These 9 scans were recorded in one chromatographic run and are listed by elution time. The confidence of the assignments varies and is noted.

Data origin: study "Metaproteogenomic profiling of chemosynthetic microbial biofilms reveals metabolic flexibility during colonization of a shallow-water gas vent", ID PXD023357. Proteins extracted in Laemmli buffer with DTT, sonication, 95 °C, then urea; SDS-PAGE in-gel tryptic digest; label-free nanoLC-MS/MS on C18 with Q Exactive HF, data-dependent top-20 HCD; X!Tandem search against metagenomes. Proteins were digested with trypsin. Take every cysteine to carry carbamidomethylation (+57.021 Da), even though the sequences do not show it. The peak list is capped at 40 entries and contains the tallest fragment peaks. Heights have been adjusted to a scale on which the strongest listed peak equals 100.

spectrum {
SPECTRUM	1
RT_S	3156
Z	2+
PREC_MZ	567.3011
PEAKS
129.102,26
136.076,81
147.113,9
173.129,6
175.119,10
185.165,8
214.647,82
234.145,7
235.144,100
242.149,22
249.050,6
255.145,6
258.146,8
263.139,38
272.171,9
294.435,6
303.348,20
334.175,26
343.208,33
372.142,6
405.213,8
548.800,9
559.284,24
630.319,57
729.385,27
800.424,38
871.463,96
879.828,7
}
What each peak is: 175.119: y1 | 272.171: y2 | 343.208: y3 | 559.284: y5 | 630.319: y6 | 729.385: y7 | 800.424: y8 | 871.463: y9 | 263.139: b2 | 334.175: b3 | 405.213: b4 | 255.145: y2-17 | 235.144: a2 | 242.149: int. VAA | 136.076: imm(Y)
Candidate: YVAAVATDAPR [99%]

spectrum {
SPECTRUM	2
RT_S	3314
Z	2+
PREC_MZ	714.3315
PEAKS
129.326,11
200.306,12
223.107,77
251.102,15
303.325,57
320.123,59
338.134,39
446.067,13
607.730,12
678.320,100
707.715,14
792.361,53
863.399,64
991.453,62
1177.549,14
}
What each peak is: 678.320: y6 | 792.361: y7 | 863.399: y8 | 991.453: y9 | 1177.549: y11 | 251.102: b2 | 338.134: b3 | 320.123: b3-18 | 223.107: a2
Candidate: SYSVQANPEGGRY [99%]

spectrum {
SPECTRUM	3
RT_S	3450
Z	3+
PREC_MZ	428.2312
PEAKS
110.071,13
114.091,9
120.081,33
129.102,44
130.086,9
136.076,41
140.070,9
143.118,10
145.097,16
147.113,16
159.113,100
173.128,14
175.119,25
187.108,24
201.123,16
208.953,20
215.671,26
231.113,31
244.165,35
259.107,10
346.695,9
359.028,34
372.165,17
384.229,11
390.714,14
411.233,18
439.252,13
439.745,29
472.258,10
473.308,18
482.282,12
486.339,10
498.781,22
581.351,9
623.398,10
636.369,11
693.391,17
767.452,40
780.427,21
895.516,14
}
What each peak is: 147.113: y1 | 244.165: y2 | 473.308: y4 | 636.369: y5 | 693.391: y6 | 780.427: y7 | 390.714: y7^2 | 129.102: y1-18 | 130.086: y1-17 | 259.107: b2-17 | 372.165: b4-18 | 120.081: imm(F) | 136.076: imm(Y)
Candidate: QFGGLSGYTKPK [75%]; or QFGGISGYTKPK [25%]

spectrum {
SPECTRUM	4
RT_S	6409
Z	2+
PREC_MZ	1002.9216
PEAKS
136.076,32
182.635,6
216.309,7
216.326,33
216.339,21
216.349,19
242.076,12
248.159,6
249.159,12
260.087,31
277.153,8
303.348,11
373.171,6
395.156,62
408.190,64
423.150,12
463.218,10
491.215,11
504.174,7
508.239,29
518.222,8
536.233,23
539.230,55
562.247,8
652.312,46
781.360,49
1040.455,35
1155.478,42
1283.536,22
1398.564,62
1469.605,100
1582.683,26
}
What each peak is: 248.159: y2 | 408.190: y3 | 539.230: y4 | 652.312: y5 | 781.360: y6 | 1040.455: y8 | 1155.478: y9 | 1283.536: y10 | 1398.564: y11 | 1469.605: y12 | 1582.683: y13 | 260.087: b3 | 423.150: b4 | 536.233: b5 | 242.076: b3-18 | 518.222: b5-18 | 395.156: a4 | 508.239: a5 | 249.159: int. YL-28 | 277.153: int. YL | 463.218: int. DYLA | 504.174: int. DCVE | 136.076: imm(Y)
Candidate: GSDYLADQDCVELMCTK [99%]

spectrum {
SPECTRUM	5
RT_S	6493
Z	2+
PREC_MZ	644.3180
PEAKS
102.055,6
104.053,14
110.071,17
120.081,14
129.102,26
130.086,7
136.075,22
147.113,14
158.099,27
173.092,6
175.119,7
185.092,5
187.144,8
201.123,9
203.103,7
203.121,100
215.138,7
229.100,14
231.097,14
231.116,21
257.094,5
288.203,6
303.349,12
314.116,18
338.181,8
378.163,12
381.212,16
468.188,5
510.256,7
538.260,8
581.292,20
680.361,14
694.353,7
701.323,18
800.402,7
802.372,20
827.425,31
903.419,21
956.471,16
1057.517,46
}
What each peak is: 147.113: y1 | 381.212: y3 | 510.256: y4 | 581.292: y5 | 680.361: y6 | 827.425: y7 | 956.471: y8 | 1057.517: y9 | 231.116: b2 | 129.102: y1-18 | 130.086: y1-17 | 201.123: y2-17 | 203.121: a2 | 203.103: int. TE-28 | 231.097: int. TE | 378.163: int. TEF | 102.055: imm(E) | 104.053: imm(M) | 120.081: imm(F) | 136.075: imm(Y)
Candidate: MVTEFVAEYAK [99%]

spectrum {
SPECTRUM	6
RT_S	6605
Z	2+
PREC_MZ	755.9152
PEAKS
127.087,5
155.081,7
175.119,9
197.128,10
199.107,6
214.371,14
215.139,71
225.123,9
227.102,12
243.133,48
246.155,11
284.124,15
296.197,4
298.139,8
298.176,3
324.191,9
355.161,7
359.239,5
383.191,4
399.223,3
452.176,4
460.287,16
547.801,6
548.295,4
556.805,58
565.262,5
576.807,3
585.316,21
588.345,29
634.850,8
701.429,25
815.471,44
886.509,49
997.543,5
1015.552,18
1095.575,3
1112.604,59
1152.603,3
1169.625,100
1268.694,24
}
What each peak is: 175.119: y1 | 246.155: y2 | 359.239: y3 | 460.287: y4 | 588.345: y5 | 701.429: y6 | 815.471: y7 | 886.509: y8 | 1015.552: y9 | 1112.604: y10 | 556.805: y10^2 | 1169.625: y11 | 585.316: y11^2 | 1268.694: y12 | 634.850: y12^2 | 243.133: b2 | 399.223: b4 | 997.543: y9-18 | 1095.575: y10-17 | 547.801: y10-18^2 | 548.295: y10-17^2 | 576.807: y11-17^2 | 225.123: b2-18 | 324.191: b3-18 | 215.139: a2 | 127.087: int. GP-28 | 155.081: int. GP | 199.107: int. PE-28 | 227.102: int. PE | 284.124: int. GPE | 298.139: int. PEA | 355.161: int. GPEA | 383.191: int. VGPE
Candidate: EIVGPEANLQTLAR [99%]

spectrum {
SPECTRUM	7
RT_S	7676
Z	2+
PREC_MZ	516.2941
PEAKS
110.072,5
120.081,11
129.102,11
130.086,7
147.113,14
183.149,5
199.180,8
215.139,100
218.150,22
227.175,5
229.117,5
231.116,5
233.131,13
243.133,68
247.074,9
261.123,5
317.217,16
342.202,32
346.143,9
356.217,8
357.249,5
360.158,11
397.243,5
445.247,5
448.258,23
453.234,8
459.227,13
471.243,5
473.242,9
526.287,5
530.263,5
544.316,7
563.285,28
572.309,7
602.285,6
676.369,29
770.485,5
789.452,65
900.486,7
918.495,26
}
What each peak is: 147.113: y1 | 218.150: y2 | 317.217: y3 | 448.258: y4 | 563.285: y5 | 676.369: y6 | 789.452: y7 | 918.495: y8 | 243.133: b2 | 356.217: b3 | 129.102: y1-18 | 130.086: y1-17 | 900.486: y8-18 | 215.139: a2 | 199.180: int. LL-28 | 227.175: int. LL | 229.117: int. LD | 231.116: int. MV | 247.074: int. DM | 342.202: int. LLD | 346.143: int. DMV | 360.158: int. LDM | 459.227: int. LDMV | 471.243: int. ELLD | 473.242: int. LLDM
Candidate: IELLDMVAK [99%]

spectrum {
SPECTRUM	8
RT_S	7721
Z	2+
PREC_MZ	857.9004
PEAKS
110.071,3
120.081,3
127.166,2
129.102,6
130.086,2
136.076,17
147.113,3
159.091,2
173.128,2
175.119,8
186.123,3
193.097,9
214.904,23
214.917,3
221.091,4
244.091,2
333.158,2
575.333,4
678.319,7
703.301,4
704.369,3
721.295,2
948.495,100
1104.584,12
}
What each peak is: 175.119: y1 | 575.333: y5 | 704.369: y6 | 948.495: y8 | 1104.584: y10 | 221.091: b2 | 703.301: b8-64 | 193.097: a2 | 244.091: int. ADG | 120.081: imm(F) | 136.076: imm(Y)
Candidate: GYADGM(ox)GVPFEMGIVR [90%]

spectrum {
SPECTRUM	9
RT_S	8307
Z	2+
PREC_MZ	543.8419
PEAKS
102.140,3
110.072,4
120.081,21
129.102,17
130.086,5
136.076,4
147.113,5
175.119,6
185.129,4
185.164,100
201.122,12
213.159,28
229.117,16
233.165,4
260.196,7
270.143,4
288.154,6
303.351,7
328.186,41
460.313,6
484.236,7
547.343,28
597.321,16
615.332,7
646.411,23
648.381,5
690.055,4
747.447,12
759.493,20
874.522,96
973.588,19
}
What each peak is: 147.113: y1 | 260.196: y2 | 460.313: y4 | 547.343: y5 | 646.411: y6 | 759.493: y7 | 874.522: y8 | 973.588: y9 | 213.159: b2 | 328.186: b3 | 129.102: y1-18 | 130.086: y1-17 | 185.164: a2 | 201.122: int. SL | 229.117: int. DL | 270.143: int. SSL-18 | 288.154: int. SSL
Candidate: IVDLVSSLLK [99%]